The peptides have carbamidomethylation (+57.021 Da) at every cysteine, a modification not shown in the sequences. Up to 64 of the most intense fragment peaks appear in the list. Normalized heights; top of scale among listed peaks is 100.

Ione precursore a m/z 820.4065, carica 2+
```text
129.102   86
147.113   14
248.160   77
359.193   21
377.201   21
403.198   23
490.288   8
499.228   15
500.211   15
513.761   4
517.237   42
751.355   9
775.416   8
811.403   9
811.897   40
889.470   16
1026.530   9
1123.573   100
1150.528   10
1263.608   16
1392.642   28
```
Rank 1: [Gln->pyro-Glu]-QYKNPHNGEVIETK
How sure: 0.99
Other possibilities: none in contention
Modified residues: cyclisation to pyroglutamate on the N-terminus | Theoretical neutral mass: 1638.8002 Da | Precursor mass error: -1.1 ppm | Bonds covered: 9 of 13 | Residues the ladder does not order: Q1-K3, G8-V10
What each peak is: 147.113 (y(1)) | 248.160 (y(2)) | 377.201 (y(3)) | 490.288 (y(4)) | 775.416 (y(7)) | 889.470 (y(8)) | 1026.530 (y(9)) | 513.761 (y(9)++) | 1123.573 (y(10)) | 403.198 (b(3)) | 517.237 (b(4)) | 751.355 (b(6)) | 1150.528 (b(10)) | 1263.608 (b(11)) | 1392.642 (b(12)) | 129.102 (y(1)-H2O) | 359.193 (y(3)-H2O) | 499.228 (b(4)-H2O) | 500.211 (b(4)-NH3) | 811.403 (p-H2O++) | 811.897 (p-NH3++)

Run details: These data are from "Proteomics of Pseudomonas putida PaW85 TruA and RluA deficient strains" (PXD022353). Species: Pseudomonas putida KT2440. Experimental condition: strain: PaW85 (KT2440 isogenic); material: whole cells; genotype: truA deletion; medium: M9 glucose + casamino acids; time: mid-log phase. Protein digestion was performed with trypsin. Analysis was carried out on LTQ Orbitrap XL.